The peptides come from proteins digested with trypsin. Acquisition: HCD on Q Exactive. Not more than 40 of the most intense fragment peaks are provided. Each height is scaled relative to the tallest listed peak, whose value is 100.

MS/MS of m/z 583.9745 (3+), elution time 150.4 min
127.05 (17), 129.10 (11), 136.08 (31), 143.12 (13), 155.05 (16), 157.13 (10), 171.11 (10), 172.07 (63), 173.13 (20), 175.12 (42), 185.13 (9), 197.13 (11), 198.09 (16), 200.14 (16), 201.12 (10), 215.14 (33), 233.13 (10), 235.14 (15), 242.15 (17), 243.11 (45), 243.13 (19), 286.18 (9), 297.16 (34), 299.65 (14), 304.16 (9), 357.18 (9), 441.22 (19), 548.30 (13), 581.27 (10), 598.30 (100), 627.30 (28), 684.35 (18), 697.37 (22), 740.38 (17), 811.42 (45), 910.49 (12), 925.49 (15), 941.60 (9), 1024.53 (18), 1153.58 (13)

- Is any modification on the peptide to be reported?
  No modifications to list.

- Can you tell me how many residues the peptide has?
  Length: 16 residues.

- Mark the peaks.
  175.12: y1 +R | 304.16: y2 +E | 441.22: y3 +H | 627.30: y4 +W | 740.38: y5 +L | 811.42: y6 +A | 910.49: y7 +V | 1024.53: y8 +N | 1153.58: y9 +E | 172.07: b2 +GN | 243.11: b3 +A | 155.05: b2-NH3 | 242.15: AVA internal | 357.18: LEN internal

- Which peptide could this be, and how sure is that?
  GNAVAALENVALWHER - confident

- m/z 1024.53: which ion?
  The peak at m/z 1024.53 is y8: the last 8 residues (NVALWHER), charge 1+.

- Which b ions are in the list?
  b2 and b3.